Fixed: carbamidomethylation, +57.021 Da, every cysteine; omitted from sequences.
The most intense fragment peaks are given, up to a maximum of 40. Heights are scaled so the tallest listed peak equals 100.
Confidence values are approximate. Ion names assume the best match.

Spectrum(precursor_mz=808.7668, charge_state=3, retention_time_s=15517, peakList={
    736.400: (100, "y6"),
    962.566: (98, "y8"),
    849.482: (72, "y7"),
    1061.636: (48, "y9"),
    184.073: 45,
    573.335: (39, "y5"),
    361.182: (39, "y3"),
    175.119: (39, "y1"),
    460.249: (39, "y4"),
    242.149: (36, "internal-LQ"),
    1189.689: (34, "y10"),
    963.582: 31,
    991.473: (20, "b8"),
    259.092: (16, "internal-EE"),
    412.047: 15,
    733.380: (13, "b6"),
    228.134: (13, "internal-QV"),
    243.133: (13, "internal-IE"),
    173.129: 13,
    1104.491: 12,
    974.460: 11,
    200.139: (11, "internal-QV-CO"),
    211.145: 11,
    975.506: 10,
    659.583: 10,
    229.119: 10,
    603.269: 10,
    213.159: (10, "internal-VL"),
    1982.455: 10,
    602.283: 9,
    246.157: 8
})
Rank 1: QYNTLIEEMLQVLIYIVGER, probability 0.99
Formula: C110H178N26O33S
Explained intensity: 76%
Cleavages seen: 11 of 19
From protein: E3 ubiquitin-protein ligase UBR1 (UBR1, Q8IWV7)
Protein's organism: Homo sapiens
Precursor neutral mass: 2423.279 Da
Order taken from the database: Q1-I6, M9-L10, G18-E19

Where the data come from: The sample under study is from Homo sapiens. The sample: material: cell line; strain: JHOS4. For digestion, trypsin was used. Fragmentation: HCD.